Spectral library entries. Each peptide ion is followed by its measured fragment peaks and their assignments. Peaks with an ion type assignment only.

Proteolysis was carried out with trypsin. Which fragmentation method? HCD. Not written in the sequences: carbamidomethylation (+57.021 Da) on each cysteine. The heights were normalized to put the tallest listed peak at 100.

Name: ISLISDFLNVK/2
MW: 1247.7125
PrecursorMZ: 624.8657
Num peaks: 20
130.086 6 y1-NH3
147.113 16 y1
173.129 46 a2
183.113 14 b2-H2O
199.182 31 int. LI-CO
201.124 59 b2
227.176 9 int. LI
246.182 6 y2
296.197 62 b3-H2O
314.209 13 b3
350.134 7 int. SDF
360.226 19 y3
375.202 6 int. FLN
473.309 14 y4
620.378 23 y5
735.406 17 y6
822.436 100 y7
935.520 48 y8
1048.603 27 y9
1135.633 31 y10
Confidence: secure, 99%

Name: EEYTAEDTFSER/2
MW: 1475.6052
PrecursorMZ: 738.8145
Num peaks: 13
175.119 38 y1
231.098 47 a2
247.107 29 int. YT-H2O
259.094 61 b2
265.117 21 int. YT
287.131 17 y2-NH3
304.162 32 y2
639.312 57 y5
754.336 45 y6
883.370 88 y7
954.412 100 y8
1055.465 59 y9
1218.533 57 y10
Confidence: secure, 99%

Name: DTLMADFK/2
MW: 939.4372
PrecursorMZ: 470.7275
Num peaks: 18
104.053 10 immonium M
120.081 93 immonium F
129.103 100 y1-H2O
130.087 25 y1-NH3
147.113 36 y1
189.087 41 a2
199.071 15 b2-H2O
217.082 24 b2
294.182 46 y2
312.156 17 b3-H2O
318.114 12 int. MAD
330.166 4 b3
334.142 3 int. ADF
409.210 13 y3
431.196 9 int. LMAD
480.246 27 y4
611.287 45 y5
724.371 30 y6
Confidence: secure, 99%

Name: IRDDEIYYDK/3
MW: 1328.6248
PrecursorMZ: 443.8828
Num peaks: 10
147.113 41 y1
244.130 6 y2-H2O
262.140 42 y2
425.203 37 y3
500.248 35 b4
588.268 45 y4
601.298 23 a5
629.289 100 b5
701.351 7 y5
742.376 13 b6
Confidence: secure, 99%

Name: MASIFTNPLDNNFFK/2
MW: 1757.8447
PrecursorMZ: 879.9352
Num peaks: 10
201.125 19 int. SI
203.085 23 b2
272.107 70 b3-H2O
290.117 46 b3
385.192 26 b4-H2O
669.334 19 y5
994.486 100 y8
1108.551 50 y9
1209.600 61 y10
1356.671 53 y11
Confidence: secure, 99%

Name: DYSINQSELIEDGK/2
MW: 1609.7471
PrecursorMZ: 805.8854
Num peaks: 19
173.129 27 int. SI-CO
201.124 43 int. SI
204.136 28 y2
216.100 11 int. QS
251.103 100 a2
279.099 48 b2
319.163 17 y3
348.120 62 b3-H2O
366.131 32 b3
448.206 47 y4
461.206 10 b4-H2O
561.294 20 y5
674.375 18 y6
803.423 19 y7
890.448 48 y8
1018.508 21 y9
1115.532 15 y10-NH3
1132.549 59 y10
1332.673 16 y12
Confidence: secure, 99%